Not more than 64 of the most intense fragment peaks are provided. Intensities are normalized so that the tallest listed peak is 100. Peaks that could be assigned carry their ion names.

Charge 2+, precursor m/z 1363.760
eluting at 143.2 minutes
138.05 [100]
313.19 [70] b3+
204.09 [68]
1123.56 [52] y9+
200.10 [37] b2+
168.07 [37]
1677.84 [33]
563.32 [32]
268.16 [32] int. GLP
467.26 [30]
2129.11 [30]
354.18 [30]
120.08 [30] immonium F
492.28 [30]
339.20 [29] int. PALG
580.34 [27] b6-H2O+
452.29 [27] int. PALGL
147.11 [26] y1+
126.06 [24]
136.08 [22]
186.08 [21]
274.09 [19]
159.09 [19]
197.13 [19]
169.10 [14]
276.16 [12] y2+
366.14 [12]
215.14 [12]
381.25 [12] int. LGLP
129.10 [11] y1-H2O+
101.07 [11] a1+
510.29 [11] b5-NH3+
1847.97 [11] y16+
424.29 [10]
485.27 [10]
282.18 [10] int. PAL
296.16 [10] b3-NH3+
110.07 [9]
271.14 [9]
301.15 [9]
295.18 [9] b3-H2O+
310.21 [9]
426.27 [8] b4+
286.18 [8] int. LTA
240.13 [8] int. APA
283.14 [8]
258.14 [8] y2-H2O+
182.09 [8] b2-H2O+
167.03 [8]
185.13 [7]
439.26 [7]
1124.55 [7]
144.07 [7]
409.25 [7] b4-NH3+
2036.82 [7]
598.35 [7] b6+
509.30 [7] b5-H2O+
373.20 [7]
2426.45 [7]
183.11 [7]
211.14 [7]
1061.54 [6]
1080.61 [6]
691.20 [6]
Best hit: QALLTAPALGLPDLTKPFELFVDEK (90%)
Modifications: none; Formula: C128H204N28O37; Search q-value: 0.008; Observed mass: 2725.505 Da; Stretches of unproven order: Q1-A2, T5-A6, P7-L9, G10-K16, P17-D23

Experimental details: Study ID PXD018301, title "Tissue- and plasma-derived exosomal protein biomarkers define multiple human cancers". Organisms in this study: Homo sapiens and Mus musculus. Peptides were generated by digestion with trypsin. Fragmentation: HCD.